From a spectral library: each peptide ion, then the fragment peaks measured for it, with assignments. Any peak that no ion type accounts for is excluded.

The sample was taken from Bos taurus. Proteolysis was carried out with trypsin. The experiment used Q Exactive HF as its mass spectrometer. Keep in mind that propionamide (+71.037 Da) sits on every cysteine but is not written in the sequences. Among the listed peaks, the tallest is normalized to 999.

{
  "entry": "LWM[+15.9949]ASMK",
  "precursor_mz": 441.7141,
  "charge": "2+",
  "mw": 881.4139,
  "masses": [84.081,86.097,104.053,129.102,130.087,147.113,159.091,272.176,278.155,300.171,365.180,436.221,583.259,705.340,769.334],
  "heights": [147,999,62,245,108,199,30,130,41,63,26,75,160,62,67],
  "annotation": ["imm. K-NH3","imm. L/I","imm. M","y1-H2O","y1-NH3","y1","imm. W","a2","y2","b2","y3","y4","y5","y6-CH4SO","y6"]
}
Confidence: very high

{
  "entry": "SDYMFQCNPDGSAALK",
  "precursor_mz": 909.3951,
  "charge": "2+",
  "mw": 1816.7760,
  "masses": [136.075,276.134,366.129,402.271,497.171,546.325,644.240,758.409,872.442,1046.493,1174.550,1321.611],
  "heights": [690,130,999,134,192,328,144,606,423,728,298,359],
  "annotation": ["imm. Y","int(FQ)","b3","y4","b4","y6","b5","y8","y9","y10","y11","y12"]
}
Confidence: very high

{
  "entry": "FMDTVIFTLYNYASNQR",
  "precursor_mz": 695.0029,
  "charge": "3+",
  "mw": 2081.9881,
  "masses": [173.128,175.119,185.165,187.144,197.128,201.123,213.160,215.138,249.160,251.121,277.153,278.114,298.142,303.177,316.150,344.197,362.207,394.143,417.220,429.235,477.177,495.187,504.252,575.288,594.260,689.338,707.344,738.345,835.372,852.392,854.414,937.440,998.430,1015.456,1111.516,1128.532,1212.565,1229.595],
  "heights": [110,331,144,134,104,148,159,320,120,440,74,201,124,88,87,193,101,146,98,80,101,128,697,999,157,84,156,555,216,827,90,99,218,644,92,169,78,115],
  "annotation": ["int(TV-CO)","y1","int(VI-CO)","int(TL-CO)","int(TL-H2O)","int(TV)","int(VI)","int(TL)","int(LY-CO)","a2","int(LY)","int(YN)","int(DTV-H2O)","y2","int(DTV)","int(IFT-H2O)","int(IFT)","b3","y3","int(DTVI)","b4-H2O","b4","y4","y5","b5","precursor-NH3 3+","b6","y6","y7-NH3","y7","b7","b8-H2O","y8-NH3","y8","y9-NH3","y9","y10-NH3","y10"]
}
Confidence: very high

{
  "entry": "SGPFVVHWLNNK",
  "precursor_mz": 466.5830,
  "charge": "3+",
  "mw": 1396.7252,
  "masses": [110.072,117.066,120.081,129.103,130.086,145.061,147.112,159.092,261.159,344.196,375.198,406.213,418.564,488.284,505.283,578.813,674.363,811.422,910.489],
  "heights": [999,370,968,589,167,285,324,265,232,186,200,344,457,167,262,360,246,169,195],
  "annotation": ["imm. H","a2","imm. F","y1-H2O","y1-NH3","b2","y1","imm. W","y2","int(PFV)","y3","y6 2+","y10 3+","y4","y8 2+","y9 2+","y5","y6","y7"]
}
Confidence: very high

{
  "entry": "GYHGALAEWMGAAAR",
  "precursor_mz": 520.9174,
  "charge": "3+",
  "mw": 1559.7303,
  "masses": [110.071,136.076,158.093,159.091,175.120,388.232,445.252,486.209,576.292,599.290,670.328,762.371,799.364,985.451],
  "heights": [146,189,74,510,225,90,999,69,310,67,103,79,253,123],
  "annotation": ["imm. H","imm. Y","y1-NH3","imm. W","y1","y4","y5","b5","y6","b6","b7","y7","b8","b9"]
}
Confidence: very high

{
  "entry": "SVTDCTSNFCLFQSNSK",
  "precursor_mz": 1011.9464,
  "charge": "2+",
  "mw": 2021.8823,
  "masses": [159.113,187.108,348.187,435.216,546.251,710.344,823.425,997.471,1002.960,1144.548,1345.605],
  "heights": [894,645,369,972,500,999,523,824,419,810,876],
  "annotation": ["a2","b2","y3","y4","y5-NH3","y6","y7","y8","precursor-H2O 2+","y9","y11"]
}
Confidence: very high